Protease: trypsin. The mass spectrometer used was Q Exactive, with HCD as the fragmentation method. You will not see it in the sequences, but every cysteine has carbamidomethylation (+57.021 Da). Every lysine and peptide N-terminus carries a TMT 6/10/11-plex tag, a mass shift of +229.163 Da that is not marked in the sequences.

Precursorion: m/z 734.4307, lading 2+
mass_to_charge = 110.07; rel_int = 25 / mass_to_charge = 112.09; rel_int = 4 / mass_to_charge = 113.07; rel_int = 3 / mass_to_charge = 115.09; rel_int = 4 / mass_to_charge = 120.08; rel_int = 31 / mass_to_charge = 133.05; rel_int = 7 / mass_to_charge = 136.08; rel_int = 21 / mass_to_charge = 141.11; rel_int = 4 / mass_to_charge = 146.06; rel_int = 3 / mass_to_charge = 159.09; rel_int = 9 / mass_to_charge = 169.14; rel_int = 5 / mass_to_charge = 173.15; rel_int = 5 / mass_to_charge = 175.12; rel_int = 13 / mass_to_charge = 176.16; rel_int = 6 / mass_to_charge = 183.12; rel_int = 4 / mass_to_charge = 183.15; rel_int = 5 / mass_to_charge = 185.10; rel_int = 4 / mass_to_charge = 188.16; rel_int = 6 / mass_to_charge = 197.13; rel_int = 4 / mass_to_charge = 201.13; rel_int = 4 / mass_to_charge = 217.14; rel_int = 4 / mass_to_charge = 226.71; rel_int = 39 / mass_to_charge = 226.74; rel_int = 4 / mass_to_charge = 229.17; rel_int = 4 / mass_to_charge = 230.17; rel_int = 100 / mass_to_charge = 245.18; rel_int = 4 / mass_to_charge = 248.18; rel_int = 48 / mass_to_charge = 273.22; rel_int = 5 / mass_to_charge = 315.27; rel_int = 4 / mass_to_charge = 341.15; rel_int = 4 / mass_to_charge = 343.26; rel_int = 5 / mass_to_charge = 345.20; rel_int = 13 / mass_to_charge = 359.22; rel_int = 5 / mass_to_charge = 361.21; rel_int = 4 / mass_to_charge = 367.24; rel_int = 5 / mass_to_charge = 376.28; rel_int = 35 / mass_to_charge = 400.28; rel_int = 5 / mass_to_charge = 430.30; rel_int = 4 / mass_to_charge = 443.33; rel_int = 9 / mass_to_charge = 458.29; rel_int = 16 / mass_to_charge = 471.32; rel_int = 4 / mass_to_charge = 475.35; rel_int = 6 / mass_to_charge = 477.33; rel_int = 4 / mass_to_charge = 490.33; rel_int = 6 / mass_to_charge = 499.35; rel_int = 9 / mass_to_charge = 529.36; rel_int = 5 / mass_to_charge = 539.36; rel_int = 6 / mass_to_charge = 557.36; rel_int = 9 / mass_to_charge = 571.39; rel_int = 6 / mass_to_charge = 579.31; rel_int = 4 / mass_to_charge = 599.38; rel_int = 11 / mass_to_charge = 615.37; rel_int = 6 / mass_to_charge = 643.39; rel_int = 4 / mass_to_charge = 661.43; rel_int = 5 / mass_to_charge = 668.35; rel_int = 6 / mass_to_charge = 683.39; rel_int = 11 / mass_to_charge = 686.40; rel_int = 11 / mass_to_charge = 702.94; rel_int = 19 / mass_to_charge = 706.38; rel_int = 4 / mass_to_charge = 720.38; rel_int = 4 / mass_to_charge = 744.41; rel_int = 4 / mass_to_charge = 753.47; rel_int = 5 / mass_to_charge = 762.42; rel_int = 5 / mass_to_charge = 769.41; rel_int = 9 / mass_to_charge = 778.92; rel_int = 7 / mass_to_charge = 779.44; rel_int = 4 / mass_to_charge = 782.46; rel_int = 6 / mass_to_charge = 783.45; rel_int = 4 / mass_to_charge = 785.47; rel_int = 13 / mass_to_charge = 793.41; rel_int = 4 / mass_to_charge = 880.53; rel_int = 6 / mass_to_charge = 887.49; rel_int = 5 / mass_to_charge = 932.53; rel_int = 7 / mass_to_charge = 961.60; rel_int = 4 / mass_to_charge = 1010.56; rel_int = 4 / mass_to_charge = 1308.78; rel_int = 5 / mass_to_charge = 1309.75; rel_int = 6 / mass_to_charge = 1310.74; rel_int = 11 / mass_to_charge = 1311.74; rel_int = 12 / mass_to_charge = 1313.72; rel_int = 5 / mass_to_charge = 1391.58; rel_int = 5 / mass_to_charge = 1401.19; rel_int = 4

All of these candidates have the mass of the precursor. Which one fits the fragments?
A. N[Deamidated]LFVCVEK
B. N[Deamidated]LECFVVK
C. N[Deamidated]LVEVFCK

Answer C: N[Deamidated]LVEVFCK. b and y ions that find a matching peak: 4 for A, 5 for B and 10 for C.

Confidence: firm, 99%
Annotation:
imm F	120.08
imm C(cam)	133.05
whole tag	230.17
b1	345.20
y1	376.28
a2	430.30
b2	458.29
a3	529.36
b3-H2O	539.36
b3	557.36
y3	683.39
b4	686.40
y4	782.46
b5	785.47
b6	932.53
y6	1010.56